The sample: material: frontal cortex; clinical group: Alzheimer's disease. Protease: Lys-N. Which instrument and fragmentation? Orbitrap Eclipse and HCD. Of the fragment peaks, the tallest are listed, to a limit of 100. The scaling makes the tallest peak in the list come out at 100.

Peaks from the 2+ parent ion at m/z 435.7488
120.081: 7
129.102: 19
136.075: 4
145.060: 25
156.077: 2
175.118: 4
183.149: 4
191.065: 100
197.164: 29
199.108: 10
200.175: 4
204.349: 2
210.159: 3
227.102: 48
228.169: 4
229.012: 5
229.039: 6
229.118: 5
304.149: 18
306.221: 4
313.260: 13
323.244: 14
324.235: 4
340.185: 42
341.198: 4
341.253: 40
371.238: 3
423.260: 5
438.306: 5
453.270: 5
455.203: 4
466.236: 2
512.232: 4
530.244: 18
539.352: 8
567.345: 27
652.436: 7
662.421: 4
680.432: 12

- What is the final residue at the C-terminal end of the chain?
  G (glycine).

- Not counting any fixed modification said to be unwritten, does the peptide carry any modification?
  Yes - deamidation on N7.

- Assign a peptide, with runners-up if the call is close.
  KVIPELN(+0.98)G - highly likely, 95%

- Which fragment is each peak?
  [(191.065, "y2"), (199.108, "internal PE-CO"), (200.175, "a2"), (210.159, "b2-H2O"), (227.102, "internal PE"), (228.169, "b2"), (229.118, "internal LN(+0.98)"), (304.149, "y3"), (313.260, "a3"), (323.244, "b3-H2O"), (340.185, "internal IPE"), (341.253, "b3"), (438.306, "b4"), (453.270, "internal IPEL"), (512.232, "y5-H2O"), (530.244, "y5"), (539.352, "a5"), (567.345, "b5"), (652.436, "a6"), (662.421, "b6-H2O"), (680.432, "b6")]

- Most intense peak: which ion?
  Ion y2 is the peak at m/z 191.065: the last 2 residues (NG), charge 1+.

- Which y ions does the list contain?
  y2, y3 and y5.

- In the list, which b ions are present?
  b2, b3, b4, b5 and b6.